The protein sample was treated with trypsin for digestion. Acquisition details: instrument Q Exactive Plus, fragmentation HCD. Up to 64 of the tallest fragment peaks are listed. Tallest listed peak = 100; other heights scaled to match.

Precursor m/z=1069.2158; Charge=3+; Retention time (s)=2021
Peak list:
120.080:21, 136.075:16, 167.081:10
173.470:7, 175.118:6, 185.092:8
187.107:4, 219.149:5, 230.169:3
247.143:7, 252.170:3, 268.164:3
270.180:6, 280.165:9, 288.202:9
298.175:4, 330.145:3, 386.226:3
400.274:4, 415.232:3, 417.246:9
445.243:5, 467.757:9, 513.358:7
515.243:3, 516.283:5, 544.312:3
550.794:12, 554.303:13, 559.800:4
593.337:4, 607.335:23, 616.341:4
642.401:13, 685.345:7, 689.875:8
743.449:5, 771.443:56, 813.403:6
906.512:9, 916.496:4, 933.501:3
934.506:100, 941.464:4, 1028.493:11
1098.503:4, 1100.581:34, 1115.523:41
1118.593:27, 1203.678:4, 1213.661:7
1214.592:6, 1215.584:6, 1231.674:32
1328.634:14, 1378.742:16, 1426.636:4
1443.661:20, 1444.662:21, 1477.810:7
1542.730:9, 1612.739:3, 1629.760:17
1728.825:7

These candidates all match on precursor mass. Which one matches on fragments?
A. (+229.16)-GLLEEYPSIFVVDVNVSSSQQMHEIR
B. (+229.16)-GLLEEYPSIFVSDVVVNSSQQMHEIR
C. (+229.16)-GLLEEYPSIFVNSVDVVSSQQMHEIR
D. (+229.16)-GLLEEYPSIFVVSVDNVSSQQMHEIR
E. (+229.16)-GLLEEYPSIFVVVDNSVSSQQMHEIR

Answer: D

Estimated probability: 99%
Ions assigned: 120.080: immonium F, 136.075: immonium Y, 167.081: int PS-H2O, 175.118: y1, 185.092: int PS, 187.107: int VS, 219.149: int FV-CO, 230.169: tag ion, 247.143: int FV, 280.165: int PSI-H2O, 288.202: y2, 298.175: int PSI, 400.274: b2, 417.246: y3, 445.243: int PSIF, 513.358: b3, 544.312: int PSIFV, 554.303: y4, 642.401: b4, 685.345: y5, 743.449: a5, 771.443: b5, 813.403: y6, 906.512: a6, 916.496: b6-H2O, 934.506: b6, 941.464: y7, 1028.493: y8, 1098.503: y9-NH3, 1100.581: b8-H2O, 1115.523: y9, 1118.593: b8, 1203.678: a9, 1213.661: b9-H2O, 1214.592: y10, 1231.674: b9, 1328.634: y11, 1378.742: b10, 1426.636: y12-NH3, 1443.661: y12, 1444.662: y12 iso1, 1477.810: b11, 1542.730: y13, 1612.739: y14-NH3, 1629.760: y14, 1728.825: y15